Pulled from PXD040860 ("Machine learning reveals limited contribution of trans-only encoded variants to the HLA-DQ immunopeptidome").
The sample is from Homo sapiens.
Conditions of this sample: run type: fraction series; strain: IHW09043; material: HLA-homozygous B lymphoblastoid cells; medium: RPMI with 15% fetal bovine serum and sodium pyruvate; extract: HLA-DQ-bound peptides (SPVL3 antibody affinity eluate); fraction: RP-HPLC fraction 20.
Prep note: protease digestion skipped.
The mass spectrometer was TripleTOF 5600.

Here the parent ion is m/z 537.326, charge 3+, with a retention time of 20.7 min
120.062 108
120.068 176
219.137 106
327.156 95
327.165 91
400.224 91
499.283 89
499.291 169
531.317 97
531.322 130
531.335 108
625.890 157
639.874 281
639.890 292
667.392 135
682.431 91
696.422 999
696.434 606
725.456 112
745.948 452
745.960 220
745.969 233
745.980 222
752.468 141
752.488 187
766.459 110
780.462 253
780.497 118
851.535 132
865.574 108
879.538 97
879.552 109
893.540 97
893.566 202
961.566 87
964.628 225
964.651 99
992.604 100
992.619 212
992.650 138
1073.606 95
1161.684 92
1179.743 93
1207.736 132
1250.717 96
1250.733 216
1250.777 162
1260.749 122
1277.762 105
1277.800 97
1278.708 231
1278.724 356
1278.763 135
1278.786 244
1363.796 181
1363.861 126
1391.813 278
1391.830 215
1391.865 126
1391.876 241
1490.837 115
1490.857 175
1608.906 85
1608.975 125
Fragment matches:
* 219.137 = y2 +VT
* 400.224 = b4
* 499.291 = b5 +V
* 725.456 = b7 +IL
* 1278.763 = b13
* 639.874 = b13 2+
* 1391.830 = b14 +L
* 696.422 = b14 2+
* 745.960 = b15 2+ +V
* 961.566 = b9-NH3
* 1161.684 = b12-H2O
* 1260.749 = b13-H2O
* 531.322 = parent-H2O 3+
Possible identities:
  SPSKVILPRGGSVLVT	0.90
Modifications: none; Molecular formula: C72H128N20O21; Backbone bonds with an ion: 6 of 15; Protein: Intercellular adhesion molecule 1 (ICAM1, P05362); Protein positions: 32-47; Organism: Homo sapiens